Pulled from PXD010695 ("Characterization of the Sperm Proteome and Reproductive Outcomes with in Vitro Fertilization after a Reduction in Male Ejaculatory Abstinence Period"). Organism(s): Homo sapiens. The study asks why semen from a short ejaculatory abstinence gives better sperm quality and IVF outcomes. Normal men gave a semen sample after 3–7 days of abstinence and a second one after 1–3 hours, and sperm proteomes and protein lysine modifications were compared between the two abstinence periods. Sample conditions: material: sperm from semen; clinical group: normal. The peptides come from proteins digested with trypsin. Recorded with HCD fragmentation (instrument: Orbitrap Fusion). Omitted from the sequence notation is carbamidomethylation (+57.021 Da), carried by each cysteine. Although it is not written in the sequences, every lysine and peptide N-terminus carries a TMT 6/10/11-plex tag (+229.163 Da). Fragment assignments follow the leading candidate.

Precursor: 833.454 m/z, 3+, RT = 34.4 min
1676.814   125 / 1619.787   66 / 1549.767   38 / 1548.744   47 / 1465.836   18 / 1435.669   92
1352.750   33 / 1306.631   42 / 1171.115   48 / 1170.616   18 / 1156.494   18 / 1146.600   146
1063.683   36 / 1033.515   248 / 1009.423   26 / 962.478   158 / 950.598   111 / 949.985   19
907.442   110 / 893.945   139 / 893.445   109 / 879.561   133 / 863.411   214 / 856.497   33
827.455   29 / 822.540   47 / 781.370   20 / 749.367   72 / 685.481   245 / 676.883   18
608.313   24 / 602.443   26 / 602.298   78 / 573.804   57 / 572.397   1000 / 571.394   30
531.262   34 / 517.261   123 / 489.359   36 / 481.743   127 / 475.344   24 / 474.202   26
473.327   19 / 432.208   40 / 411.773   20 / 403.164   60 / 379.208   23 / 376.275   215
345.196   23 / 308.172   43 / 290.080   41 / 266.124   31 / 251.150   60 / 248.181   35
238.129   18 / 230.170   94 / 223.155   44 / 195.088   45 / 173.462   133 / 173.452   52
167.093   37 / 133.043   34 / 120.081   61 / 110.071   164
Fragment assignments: 376.275 (y1), 475.344 (y2), 572.397 (y3), 685.481 (y4), 822.540 (y5), 411.773 (y5++), 879.561 (y6), 950.598 (y7), 1063.683 (y8), 1352.750 (y10), 676.883 (y10++), 1465.836 (y11), 345.196 (b1), 531.262 (b3), 602.298 (b4), 749.367 (b5), 863.411 (b6), 962.478 (b7), 1033.515 (b8), 1146.600 (b9), 1306.631 (b10), 1435.669 (b11), 1548.744 (b12), 1619.787 (b13), 1676.814 (b14), 907.442 (b15++), 827.455 (p-H2O+++), 167.093 (internal-GH-CO), 195.088 (internal-GH), 223.155 (internal-HL-CO), 251.150 (internal-HL), 266.124 (internal-AGH), 290.080 (internal-CE), 308.172 (internal-GHL), 379.208 (internal-LAGH), 403.164 (internal-LCE), 474.202 (internal-ALCE), 110.071 (immonium H), 120.081 (immonium F), 133.043 (immonium C(cam)), 230.170 (tag ion)
Leading candidate: DGEAFNVALCELAGHLPVK
Estimated probability: 0.99
Other possibilities: n/a
Molecular formula: C106[13C]8H182N26[15N]2O32S | Monoisotopic mass: 2497.3405 Da | Bond coverage: 17 of 18 | Organism: Homo sapiens | Order not fixed by the main ion series: G2-E3